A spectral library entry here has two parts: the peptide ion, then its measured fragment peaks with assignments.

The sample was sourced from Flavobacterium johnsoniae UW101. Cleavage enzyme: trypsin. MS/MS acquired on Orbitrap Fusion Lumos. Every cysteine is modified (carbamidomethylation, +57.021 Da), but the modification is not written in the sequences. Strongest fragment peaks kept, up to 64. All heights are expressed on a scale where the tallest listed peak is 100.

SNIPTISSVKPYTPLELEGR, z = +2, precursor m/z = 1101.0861
[171.112,3] int PT-CO
[175.089,3]
[181.096,7] int PT-H2O
[185.055,3] b2-NH3
[199.107,7] int PT
[202.081,35] b2
[232.139,7] y2
[244.128,2]
[256.129,2]
[270.144,4]
[284.196,3]
[294.180,10] int IPT-H2O
[312.191,6] int IPT
[314.097,3]
[315.165,11] b3
[340.185,3] int PLE
[369.211,3]
[371.118,6]
[381.211,5]
[398.213,4]
[399.222,7] int PTIS
[446.204,2]
[450.233,6]
[468.243,7]
[474.265,6] y4
[486.254,3] int PTISS
[495.254,3] b5-H2O
[513.265,2] b5
[549.300,4]
[557.327,2]
[559.289,3]
[567.311,8]
[585.318,3] int PTISSV
[608.337,3] b6-H2O
[626.350,2] b6
[651.855,2] y11 2+
[660.344,3]
[713.415,3]
[789.385,3]
[796.415,2] y7-NH3
[813.442,17] y7
[914.489,5] y8
[944.009,14] y17 2+
[1002.494,2]
[1077.551,4] y9
[1117.521,2]
[1130.578,4]
[1156.595,2] y10-H2O
[1157.582,4] y10-NH3
[1174.602,100] y10
[1230.602,3]
[1258.666,2]
[1285.678,2] y11-NH3
[1302.695,29] y11
[1401.763,8] y12
[1416.667,3]
[1488.795,11] y13
[1530.706,3]
[1558.808,2] y14-NH3
[1575.824,26] y14
[1688.910,3] y15
[1789.950,3] y16
[1869.987,2] y17-NH3
[1887.003,11] y17
Confidence: near certain, 99%

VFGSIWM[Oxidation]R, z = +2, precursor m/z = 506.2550
[105.656,2]
[108.906,2]
[119.002,3]
[120.080,62] immonium F
[124.914,3]
[126.374,2]
[129.101,6]
[138.106,4]
[147.112,4]
[153.101,6]
[159.090,4] immonium W
[173.127,3]
[175.118,7] y1
[181.096,7]
[201.122,4]
[205.096,5]
[219.148,75] a2
[245.094,33]
[246.631,3]
[247.143,14] b2
[256.479,4]
[262.138,17]
[262.152,4]
[296.122,8]
[314.134,7]
[314.477,4]
[322.154,4] y2
[345.175,9]
[360.120,15]
[378.131,9]
[409.172,16]
[424.216,7]
[434.982,4]
[442.227,94]
[488.216,7]
[557.319,7] y4-CH4SO
[606.113,4]
[621.314,7] y4
[644.350,8] y5-CH4SO
[701.368,100] y6-CH4SO
[708.346,8] y5
[765.366,51] y6
[848.436,24] y7-CH4SO
[912.437,15] y7
[968.782,4]
Confidence: near certain, 99%